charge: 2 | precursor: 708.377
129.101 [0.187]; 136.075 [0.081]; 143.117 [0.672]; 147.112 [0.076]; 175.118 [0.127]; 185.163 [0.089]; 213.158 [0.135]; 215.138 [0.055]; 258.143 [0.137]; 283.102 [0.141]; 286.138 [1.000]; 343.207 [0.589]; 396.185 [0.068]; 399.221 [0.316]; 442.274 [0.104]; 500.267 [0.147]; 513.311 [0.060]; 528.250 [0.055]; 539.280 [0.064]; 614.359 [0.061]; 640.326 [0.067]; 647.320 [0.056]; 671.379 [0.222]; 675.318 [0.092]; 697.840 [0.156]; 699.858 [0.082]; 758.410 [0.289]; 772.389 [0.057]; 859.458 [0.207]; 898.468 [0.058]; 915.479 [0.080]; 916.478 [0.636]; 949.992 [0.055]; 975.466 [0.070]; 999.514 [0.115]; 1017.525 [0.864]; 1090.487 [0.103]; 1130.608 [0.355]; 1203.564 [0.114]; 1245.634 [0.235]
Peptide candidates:
#1 (cam)-LDLTGTSGTAVPAR	good, 90%
Modifications: carbamidomethylation on the N-terminus | Chemical formula: C59H102N18O22 | Calculated mass: 1414.7416 Da | Bonds covered: 12 of 13 | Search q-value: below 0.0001 | Protein match: Heat shock 70 kDa protein 12A (HSPA12A, O43301) | Residues: 626-639 | Species: Homo sapiens | Neutral mass: 1414.739 Da
Interpreted peaks: 175.118 = y1, 343.207 = y3, 442.274 = y4, 513.311 = y5, 614.359 = y6, 671.379 = y7, 758.410 = y8, 859.458 = y9, 916.478 = y10, 1017.525 = y11, 1130.608 = y12, 1245.634 = y13, 286.138 = b2, 399.221 = b3, 500.267 = b4, 898.468 = y10-H2O, 999.514 = y11-H2O, 539.280 = b5-H2O, 640.326 = b6-H2O, 143.117 = a1, 258.143 = a2, 699.858 = prec-NH3^2, 215.138 = internal-LT

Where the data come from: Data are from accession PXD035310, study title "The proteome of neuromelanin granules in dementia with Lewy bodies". Species of origin: Homo sapiens. Digestion protease: trypsin. Acquisition: HCD on Orbitrap Fusion Lumos.